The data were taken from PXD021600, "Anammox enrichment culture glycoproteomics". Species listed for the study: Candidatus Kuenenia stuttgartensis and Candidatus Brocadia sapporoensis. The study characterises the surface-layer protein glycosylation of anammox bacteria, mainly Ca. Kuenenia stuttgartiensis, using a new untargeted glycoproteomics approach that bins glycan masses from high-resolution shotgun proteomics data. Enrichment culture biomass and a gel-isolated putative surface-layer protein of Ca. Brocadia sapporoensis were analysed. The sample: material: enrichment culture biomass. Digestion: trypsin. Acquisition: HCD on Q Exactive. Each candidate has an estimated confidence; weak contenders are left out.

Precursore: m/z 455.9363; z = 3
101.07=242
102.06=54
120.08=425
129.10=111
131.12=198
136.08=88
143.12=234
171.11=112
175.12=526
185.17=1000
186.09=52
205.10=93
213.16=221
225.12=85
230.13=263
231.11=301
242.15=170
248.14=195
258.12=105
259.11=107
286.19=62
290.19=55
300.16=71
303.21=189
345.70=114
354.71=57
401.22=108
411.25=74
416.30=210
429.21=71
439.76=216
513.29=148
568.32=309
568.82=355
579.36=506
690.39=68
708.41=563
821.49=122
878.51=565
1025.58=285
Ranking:
- VLQFGLEYLKR (almost certain, 99%)
Formula: C65H104N16O16 | Calculated monoisotopic mass: 1364.7816 Da | Precursor error: +4.0 ppm | Matched intensity: 82% | Backbone bonds with an ion: 9 of 10 | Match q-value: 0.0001 | Source protein: DUF2024 domain-containing protein (KsCSTR_01400, Q1PV11) | Protein positions: 33-43 | Species: Kuenenia stuttgartiensis
Explained peaks: imm(Q) (101.07) | imm(E) (102.06) | imm(F) (120.08) | imm(Y) (136.08) | internal GL-CO (143.12) | internal GL (171.11) | y1 (175.12) | a2 (185.17) | internal FG (205.10) | b2 (213.16) | internal LQ (242.15) | y2-NH3 (286.19) | y4 2+ (290.19) | internal GLE (300.16) | y2 (303.21) | y5-H2O 2+ (345.70) | y5 2+ (354.71) | y6 2+ (411.25) | y3 (416.30) | y7 2+ (439.76) | y8 2+ (513.29) | y9-H2O 2+ (568.32) | y9-NH3 2+ (568.82) | y4 (579.36) | y5-H2O (690.39) | y5 (708.41) | y6 (821.49) | y7 (878.51) | y8 (1025.58)